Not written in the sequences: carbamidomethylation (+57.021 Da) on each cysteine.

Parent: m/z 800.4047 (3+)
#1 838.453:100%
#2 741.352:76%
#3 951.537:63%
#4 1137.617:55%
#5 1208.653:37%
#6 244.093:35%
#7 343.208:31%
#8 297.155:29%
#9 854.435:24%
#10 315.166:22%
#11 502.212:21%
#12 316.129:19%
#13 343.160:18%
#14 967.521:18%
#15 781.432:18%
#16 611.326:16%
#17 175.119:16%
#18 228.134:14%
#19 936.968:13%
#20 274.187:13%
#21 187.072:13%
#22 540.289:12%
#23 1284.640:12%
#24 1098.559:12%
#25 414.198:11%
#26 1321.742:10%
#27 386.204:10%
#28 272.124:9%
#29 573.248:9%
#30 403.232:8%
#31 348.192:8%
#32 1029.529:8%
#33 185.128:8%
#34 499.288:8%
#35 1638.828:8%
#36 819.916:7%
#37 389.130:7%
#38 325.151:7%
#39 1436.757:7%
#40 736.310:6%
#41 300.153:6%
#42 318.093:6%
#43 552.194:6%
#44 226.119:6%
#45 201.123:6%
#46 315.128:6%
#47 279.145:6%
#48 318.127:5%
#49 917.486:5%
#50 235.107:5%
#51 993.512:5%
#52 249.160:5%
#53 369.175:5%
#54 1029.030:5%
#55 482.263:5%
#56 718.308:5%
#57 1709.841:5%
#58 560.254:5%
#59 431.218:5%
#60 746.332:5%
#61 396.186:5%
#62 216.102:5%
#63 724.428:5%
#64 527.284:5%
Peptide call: ADGVALYASDDLAWLGGLAHEVR 99%
Mass error: +0.2 ppm | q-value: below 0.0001 | From protein: Aminodeoxyfutalosine synthase (mqnE, Q0RRZ0) | Measured neutral mass: 2398.192 Da | Order taken from the database: A1-D2, Y7-A8, S9-D10, G17-L18
Annotated peaks:
#1 838.453:100% (y8)
#2 741.352:76% (?)
#3 951.537:63% (y9)
#4 1137.617:55% (y10)
#5 1208.653:37% (y11)
#6 244.093:35% (b3)
#7 343.208:31% (?)
#8 297.155:29% (?)
#9 854.435:24% (?)
#10 315.166:22% (a4)
#11 502.212:21% (?)
#12 316.129:19% (?)
#13 343.160:18% (b4)
#14 967.521:18% (?)
#15 781.432:18% (y7)
#16 611.326:16% (y5)
#17 175.119:16% (y1)
#18 228.134:14% (internal GVA)
#19 936.968:13% (y17++)
#20 274.187:13% (y2)
#21 187.072:13% (b2)
#22 540.289:12% (y4)
#23 1284.640:12% (?)
#24 1098.559:12% (y21-NH3++)
#25 414.198:11% (b5)
#26 1321.742:10% (y12)
#27 386.204:10% (y3-NH3)
#28 272.124:9% (internal DGV)
#29 573.248:9% (?)
#30 403.232:8% (y3)
#31 348.192:8% (internal ALY)
#32 1029.529:8% (y19++ iso1)
#33 185.128:8% (internal AL)
#34 499.288:8% (a6)
#35 1638.828:8% (y15)
#36 819.916:7% (y15++)
#37 389.130:7% (internal ASDD)
#38 325.151:7% (b4-H2O)
#39 1436.757:7% (y13)
#40 736.310:6% (?)
#41 300.153:6% (internal DLA)
#42 318.093:6% (internal SDD)
#43 552.194:6% (?)
#44 226.119:6% (?)
#45 201.123:6% (?)
#46 315.128:6% (?)
#47 279.145:6% (?)
#48 318.127:5% (?)
#49 917.486:5% (?)
#50 235.107:5% (internal YA)
#51 993.512:5% (y18++)
#52 249.160:5% (?)
#53 369.175:5% (?)
#54 1029.030:5% (y19++)
#55 482.263:5% (?)
#56 718.308:5% (?)
#57 1709.841:5% (?)
#58 560.254:5% (?)
#59 431.218:5% (?)
#60 746.332:5% (?)
#61 396.186:5% (b5-H2O)
#62 216.102:5% (?)
#63 724.428:5% (?)
#64 527.284:5% (b6)

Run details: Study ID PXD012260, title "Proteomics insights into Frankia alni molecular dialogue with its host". Taxon: Frankia alni ACN14a. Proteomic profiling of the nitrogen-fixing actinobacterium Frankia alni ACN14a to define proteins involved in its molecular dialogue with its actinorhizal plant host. Digestion of the proteins employed trypsin. These spectra were measured on Q Exactive.